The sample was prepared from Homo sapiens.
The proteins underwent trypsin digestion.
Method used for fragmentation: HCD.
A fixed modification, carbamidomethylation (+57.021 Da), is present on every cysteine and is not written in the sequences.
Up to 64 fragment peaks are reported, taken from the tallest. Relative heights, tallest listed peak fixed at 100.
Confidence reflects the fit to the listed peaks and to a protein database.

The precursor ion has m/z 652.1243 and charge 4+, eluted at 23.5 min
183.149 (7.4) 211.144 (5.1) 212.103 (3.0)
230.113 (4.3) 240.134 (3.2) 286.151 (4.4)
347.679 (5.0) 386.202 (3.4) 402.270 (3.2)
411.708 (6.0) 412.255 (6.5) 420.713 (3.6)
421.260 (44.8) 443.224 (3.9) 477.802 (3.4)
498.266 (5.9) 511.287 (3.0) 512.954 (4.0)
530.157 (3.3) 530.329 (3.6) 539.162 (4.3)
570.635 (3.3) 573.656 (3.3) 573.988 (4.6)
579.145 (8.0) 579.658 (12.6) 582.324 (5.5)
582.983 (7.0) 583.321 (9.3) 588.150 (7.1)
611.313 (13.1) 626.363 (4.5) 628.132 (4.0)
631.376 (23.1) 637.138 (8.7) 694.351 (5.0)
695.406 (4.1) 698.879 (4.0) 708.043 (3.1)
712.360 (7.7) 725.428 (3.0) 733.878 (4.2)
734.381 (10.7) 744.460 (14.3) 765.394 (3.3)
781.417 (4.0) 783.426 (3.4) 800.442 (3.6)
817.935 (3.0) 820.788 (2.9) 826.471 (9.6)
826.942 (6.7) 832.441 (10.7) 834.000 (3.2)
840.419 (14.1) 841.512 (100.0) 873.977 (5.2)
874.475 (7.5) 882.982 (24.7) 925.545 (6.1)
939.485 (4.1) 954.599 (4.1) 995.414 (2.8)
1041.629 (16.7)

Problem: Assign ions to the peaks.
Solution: y4 (402.270), y5 +Q (530.329), y6 +T (631.376), y7 +L (744.460), y8 +P (841.512), y8^2 (421.260), y9 +L (954.599), y9^2 (477.802), y10 +S (1041.629), y16^2 (834.000), b3 +KQE (386.202), b4 +G (443.224), b6 +PA (611.313), b7 +T (712.360), b8 +Q (840.419), b8^2 (420.713), b9 +V (939.485), b13^2 (698.879), b17^2 (882.982), y8-18^2 (412.255), b2-17 (240.134), b7-18 (694.351), b7-18^2 (347.679), b8-18^2 (411.708), b16-17^2 (817.935), b17-18^2 (873.977), b17-17^2 (874.475), a6 (583.321), int LP-28 (183.149), int LP (211.144), int NP (212.103), int TQ (230.113), int PLTQA (511.287), int PLTQAA (582.324)

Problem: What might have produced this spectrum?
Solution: KQEGPATQVSKKNPASLPLTQAALK 99%

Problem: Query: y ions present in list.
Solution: y4, y5, y6, y7, y8, y9, y10 and y16.

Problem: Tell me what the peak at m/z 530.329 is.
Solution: The ion at m/z 530.329 is y5, corresponding to the last 5 residues (QAALK), charge 1+.